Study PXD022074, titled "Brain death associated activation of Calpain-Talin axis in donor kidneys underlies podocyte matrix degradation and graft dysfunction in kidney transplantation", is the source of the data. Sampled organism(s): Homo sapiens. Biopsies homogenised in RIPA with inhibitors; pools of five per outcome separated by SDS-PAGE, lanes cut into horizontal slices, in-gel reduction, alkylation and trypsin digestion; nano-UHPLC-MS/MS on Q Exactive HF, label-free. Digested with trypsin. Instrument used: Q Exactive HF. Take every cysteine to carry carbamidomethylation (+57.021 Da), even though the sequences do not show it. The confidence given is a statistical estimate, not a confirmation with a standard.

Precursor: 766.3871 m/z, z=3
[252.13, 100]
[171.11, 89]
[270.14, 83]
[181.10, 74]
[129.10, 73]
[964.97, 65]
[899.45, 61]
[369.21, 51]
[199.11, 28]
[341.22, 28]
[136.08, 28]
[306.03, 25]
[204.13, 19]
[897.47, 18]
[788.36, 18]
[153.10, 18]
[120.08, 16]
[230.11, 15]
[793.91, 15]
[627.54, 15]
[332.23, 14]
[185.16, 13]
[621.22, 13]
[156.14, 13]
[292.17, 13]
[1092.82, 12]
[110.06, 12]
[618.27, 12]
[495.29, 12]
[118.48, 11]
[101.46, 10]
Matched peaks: 120.08 -> immonium F | 129.10 -> y1-H2O | 136.08 -> immonium Y | 171.11 -> a2 | 181.10 -> b2-H2O | 199.11 -> b2 | 204.13 -> y2 | 252.13 -> b3-H2O | 270.14 -> b3 | 292.17 -> int. YK | 332.23 -> y3 | 341.22 -> a4 | 369.21 -> b4 | 495.29 -> y4 | 897.47 -> y8 | 899.45 -> y16²⁺ | 964.97 -> y17²⁺
Best hit: (+26)-ATAVMPDGQFKDISLSDYKGK
Confidence in the match: possible, 40%
Alternative assignments: nothing close
Precursor neutral mass: 2296.139 Da